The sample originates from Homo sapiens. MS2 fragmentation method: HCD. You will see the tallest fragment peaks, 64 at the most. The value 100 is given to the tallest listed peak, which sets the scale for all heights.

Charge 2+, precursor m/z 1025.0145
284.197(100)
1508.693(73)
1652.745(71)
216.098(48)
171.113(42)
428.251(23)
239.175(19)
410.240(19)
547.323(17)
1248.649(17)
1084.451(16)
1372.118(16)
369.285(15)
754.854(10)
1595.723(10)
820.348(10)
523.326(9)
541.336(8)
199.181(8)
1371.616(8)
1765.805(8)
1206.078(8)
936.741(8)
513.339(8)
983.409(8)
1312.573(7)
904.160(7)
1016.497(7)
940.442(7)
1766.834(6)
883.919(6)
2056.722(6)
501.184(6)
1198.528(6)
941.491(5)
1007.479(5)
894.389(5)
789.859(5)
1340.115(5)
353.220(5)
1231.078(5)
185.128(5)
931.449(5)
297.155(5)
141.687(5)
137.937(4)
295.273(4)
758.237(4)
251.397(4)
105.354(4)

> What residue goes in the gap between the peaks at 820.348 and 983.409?
The gap is 163.061, which matches tyrosine (Y), residue mass 163.063.

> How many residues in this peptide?
Number of residues: 19.

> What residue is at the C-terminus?
That is aspartate (D).

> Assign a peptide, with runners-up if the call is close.
VALIGSPVDLTYTYDHLGD
Chance of being right: 0.99

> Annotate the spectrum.
171.113,b2
185.128,AL internal
284.197,b3
513.339,a6
523.326,b6-H2O
541.336,b6
754.854,y13^2+
820.348,y7
983.409,y8
1016.497,precursor-NH3^2+
1084.451,y9
1312.573,y11
1508.693,y13
1595.723,y14
1652.745,y15

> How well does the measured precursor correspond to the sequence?
The m/z calculates to 1025.0124, so the error is +2.1 ppm.